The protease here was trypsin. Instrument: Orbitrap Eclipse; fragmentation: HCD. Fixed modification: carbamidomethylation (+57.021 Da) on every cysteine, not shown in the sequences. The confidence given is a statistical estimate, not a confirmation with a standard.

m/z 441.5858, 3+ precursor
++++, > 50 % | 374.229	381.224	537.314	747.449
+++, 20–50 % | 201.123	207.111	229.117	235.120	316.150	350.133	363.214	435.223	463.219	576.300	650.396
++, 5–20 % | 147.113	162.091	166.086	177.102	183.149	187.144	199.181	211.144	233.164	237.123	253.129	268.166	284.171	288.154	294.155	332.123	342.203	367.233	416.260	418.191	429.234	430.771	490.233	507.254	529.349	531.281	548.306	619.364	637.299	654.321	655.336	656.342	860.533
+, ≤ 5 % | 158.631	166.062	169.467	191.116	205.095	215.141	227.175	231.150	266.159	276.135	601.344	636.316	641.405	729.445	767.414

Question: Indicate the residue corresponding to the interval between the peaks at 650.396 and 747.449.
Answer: Measured gap 97.053 versus residue mass 97.053: a match to proline (P).

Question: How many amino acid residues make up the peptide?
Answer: 12 residues in total.

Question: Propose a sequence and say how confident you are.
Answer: FSDILPLGVPHK
Confidence: strong

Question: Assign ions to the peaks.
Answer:
147.11: y1
183.15: LP-CO internal
191.12: y3 2+
199.18: IL-CO internal
201.12: DI-CO internal
207.11: a2
211.14: LP internal
227.18: IL internal
229.12: DI internal
235.12: PH internal
266.16: y2-H2O
268.17: PLG internal
284.17: y2
316.15: SDI internal
332.12: b3-H2O
342.20: DIL internal
350.13: b3
363.21: y3-H2O
367.23: PLGV internal
374.23: y7 2+
381.22: y3
429.23: SDIL internal
430.77: y8 2+
435.22: a4
463.22: b4
537.31: y5
548.31: a5
576.30: b5
601.34: PLGVPH internal
650.40: y6
747.45: y7
860.53: y8

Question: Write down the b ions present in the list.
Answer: b3, b4 and b5.

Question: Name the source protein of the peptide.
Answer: Cytochrome P450 (LOC100750508, G3I0F2), residues 369 to 380; it is shared, with other genes numbering 9.

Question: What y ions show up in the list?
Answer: y1, y2, y3, y5, y6, y7 and y8.